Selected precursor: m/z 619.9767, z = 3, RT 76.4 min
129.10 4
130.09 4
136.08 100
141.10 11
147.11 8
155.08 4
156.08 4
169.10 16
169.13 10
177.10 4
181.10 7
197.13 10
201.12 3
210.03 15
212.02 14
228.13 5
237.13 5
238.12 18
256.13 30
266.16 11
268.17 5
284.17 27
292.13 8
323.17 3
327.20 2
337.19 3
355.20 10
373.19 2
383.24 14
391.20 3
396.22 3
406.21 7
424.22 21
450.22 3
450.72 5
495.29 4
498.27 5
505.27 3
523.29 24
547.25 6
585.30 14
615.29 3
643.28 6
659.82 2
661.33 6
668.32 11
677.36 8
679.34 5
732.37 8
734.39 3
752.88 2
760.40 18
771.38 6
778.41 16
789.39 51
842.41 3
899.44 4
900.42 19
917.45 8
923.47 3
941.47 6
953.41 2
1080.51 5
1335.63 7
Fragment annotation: y1 = 147.11; y2 = 284.17; y3 = 383.24; y4 = 498.27; y5 = 585.30; y6 = 732.37; y7 = 789.39; y8 = 917.45; y9 = 1080.51; y12 = 1335.63; y12^2+ = 668.32; b2 = 197.13; b3 = 268.17; b4 = 355.20; b6 = 523.29; b8 = 677.36; b9 = 778.41; b10 = 941.47; y1-H2O = 129.10; y1-NH3 = 130.09; y2-H2O = 266.16; y7-H2O = 771.38; y8-H2O = 899.44; y8-NH3 = 900.42; y8-H2O^2+ = 450.22; y8-NH3^2+ = 450.72; b4-H2O = 337.19; b6-H2O = 505.27; b9-H2O = 760.40; b10-H2O = 923.47; a2 = 169.13; a4 = 327.20; a6 = 495.29; internal PA-CO = 141.10; internal PG = 155.08; internal PA = 169.10; internal VH = 237.13; internal PAS-H2O = 238.12; internal PAS = 256.13; internal YQ = 292.13; internal PAPG = 323.17; internal PASPA = 424.22; internal PGTYQ = 547.25; Y immonium = 136.08
Proposed sequence: VPASPAPGTYQGFSDVHK
Estimated probability: 0.98
Runners-up: none found
Chemical formula: C84H124N22O26; Monoisotopic mass: 1856.9057 Da; Error: +1.4 ppm; Intensity explained: 85%; Backbone bonds with an ion: 14 of 17; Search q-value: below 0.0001; Protein: Uncharacterized protein (LtaPh_2807600, A0A640KKH6); Protein positions: 76-93; Neutral mass: 1856.908 Da; Order not fixed by the main ion series: V1-P2, P5-A6, P7-G8

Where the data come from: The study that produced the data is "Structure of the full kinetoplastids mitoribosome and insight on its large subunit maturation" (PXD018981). Species listed for the study: Leishmania tarentolae and Trypanosoma cruzi cruzi. Enzyme: trypsin. Spectra were acquired by HCD fragmentation; the instrument was Q Exactive.